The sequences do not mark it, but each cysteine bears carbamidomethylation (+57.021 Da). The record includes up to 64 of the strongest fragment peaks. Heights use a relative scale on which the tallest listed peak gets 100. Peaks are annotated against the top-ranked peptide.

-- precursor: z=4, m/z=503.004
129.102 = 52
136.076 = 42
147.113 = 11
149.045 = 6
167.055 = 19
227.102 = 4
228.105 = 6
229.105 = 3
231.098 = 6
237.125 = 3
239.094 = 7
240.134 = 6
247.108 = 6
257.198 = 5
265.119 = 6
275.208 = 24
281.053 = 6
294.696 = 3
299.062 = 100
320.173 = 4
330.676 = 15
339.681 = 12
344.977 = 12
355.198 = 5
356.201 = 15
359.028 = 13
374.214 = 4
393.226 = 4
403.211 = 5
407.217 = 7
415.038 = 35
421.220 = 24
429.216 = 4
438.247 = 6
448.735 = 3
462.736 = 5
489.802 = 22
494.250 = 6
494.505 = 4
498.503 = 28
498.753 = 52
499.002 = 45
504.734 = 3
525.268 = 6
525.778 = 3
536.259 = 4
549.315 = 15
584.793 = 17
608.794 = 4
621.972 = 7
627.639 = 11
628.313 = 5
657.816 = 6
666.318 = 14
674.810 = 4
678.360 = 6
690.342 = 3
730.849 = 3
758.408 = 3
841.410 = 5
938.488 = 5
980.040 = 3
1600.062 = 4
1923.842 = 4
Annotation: y1-H2O = 129.10 | Y immonium = 136.08 | y1 = 147.11 | int TE = 231.10 | int YT-CO = 237.13 | int YT-H2O = 247.11 | y2-H2O = 257.20 | int YT = 265.12 | y2 = 275.21 | b2 = 320.17 | b5-H2O 2+ = 330.68 | b5 2+ = 339.68 | a3 = 393.23 | b3-H2O = 403.21 | b3 = 421.22 | b7-H2O 2+ = 462.74 | precursor-H2O 4+ = 498.50 | precursor-NH3 4+ = 498.75 | precursor-NH3 4+ 13C = 499.00 | y8-H2O 2+ = 525.27 | b8 2+ = 536.26 | b4 = 549.32 | y9 2+ = 584.79 | b9-H2O 2+ = 608.79 | y10-NH3 2+ = 657.82 | y10 2+ = 666.32 | b10 2+ = 674.81 | b5 = 678.36 | y11 2+ = 730.85 | y6-NH3 = 758.41 | b6 = 841.41 | y7 = 938.49
Assignment: RYTKEYTEYNEEKKK
Conf.: high
Also possible: none
Mods: none; Molecular formula: C89H137N23O30; Bonds covered: 9 of 14; Protein's organism: Homo sapiens; Observed mass: 2007.987 Da; Order taken from the database: R1-Y2, T7-E8, Y9-N10, E11-K13

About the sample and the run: The sample derives from Homo sapiens. The digesting enzyme was trypsin. Fragmentation was carried out by HCD.